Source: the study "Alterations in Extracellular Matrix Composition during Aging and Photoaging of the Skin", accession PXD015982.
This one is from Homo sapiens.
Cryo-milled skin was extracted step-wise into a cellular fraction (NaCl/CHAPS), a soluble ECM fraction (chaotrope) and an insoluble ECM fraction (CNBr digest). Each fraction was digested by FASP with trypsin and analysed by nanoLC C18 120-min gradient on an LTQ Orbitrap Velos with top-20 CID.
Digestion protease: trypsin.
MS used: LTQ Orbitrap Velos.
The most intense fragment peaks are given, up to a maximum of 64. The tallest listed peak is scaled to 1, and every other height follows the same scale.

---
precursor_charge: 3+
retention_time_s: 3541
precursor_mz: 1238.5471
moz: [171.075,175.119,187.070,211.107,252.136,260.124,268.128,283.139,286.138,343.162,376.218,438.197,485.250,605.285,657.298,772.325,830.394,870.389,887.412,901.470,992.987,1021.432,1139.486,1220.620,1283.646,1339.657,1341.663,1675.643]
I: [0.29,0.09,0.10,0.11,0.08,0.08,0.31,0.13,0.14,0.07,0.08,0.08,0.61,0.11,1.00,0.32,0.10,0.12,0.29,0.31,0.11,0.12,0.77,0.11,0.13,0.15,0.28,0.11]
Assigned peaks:
mz,ion
175.12,y1 +R
485.25,y3 +FY
657.30,y5 +GD
772.33,y6 +D
1139.49,y9 +FGY
1021.43,y19²⁺
283.14,b3 +GPQ
605.29,b6 +GHQ
830.39,b9 +GPA
887.41,b10 +G
870.39,b10-NH3
171.08,internal-P[Oxidation]G
211.11,internal-PP[Oxidation]
252.14,internal-GPP
268.13,internal-GPP[Oxidation]
438.20,internal-P[Oxidation]GPP[Oxidation]G
Peptide: GPQGHQGPAGPP[Oxidation]GPP[Oxidation]GPPGP[Oxidation]PGVSGGGYDFGYDGDFYR
How sure: 10%
Could also be: GPQGHQGPAGP[Oxidation]P[Oxidation]GPPGPPGPP[Oxidation]GVSGGGYDFGYDGDFYR (10%); GPQGHQGPAGPP[Oxidation]GPPGPP[Oxidation]GP[Oxidation]PGVSGGGYDFGYDGDFYR (10%); other (70%)
Precursor neutral mass: 3712.619 Da